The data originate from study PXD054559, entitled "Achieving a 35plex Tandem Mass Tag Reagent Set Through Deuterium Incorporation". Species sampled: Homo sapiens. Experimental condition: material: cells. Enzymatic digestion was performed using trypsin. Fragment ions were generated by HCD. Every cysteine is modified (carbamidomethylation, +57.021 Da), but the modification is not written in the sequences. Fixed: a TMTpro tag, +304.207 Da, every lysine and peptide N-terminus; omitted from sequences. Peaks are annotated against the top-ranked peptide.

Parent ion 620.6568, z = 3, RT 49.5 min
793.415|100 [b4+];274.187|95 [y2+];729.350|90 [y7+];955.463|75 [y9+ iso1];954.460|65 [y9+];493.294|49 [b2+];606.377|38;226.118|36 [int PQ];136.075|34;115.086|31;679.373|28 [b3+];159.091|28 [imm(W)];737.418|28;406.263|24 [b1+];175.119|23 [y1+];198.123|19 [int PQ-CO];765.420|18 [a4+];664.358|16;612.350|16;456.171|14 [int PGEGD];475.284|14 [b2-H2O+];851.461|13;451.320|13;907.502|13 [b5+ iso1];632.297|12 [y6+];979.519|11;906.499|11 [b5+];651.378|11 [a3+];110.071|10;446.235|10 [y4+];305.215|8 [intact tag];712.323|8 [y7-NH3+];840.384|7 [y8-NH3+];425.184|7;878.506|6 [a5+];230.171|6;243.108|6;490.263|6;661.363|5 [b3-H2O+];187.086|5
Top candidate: TSWNIPQPGEGDVR
P(correct): 99%
Monoisotopic mass: 1858.9498 Da; Protein: 5-formyltetrahydrofolate cyclo-ligase (MTHFS, P49914); Position in protein: 107-120; Protein's organism: Homo sapiens; Observed mass: 1858.949 Da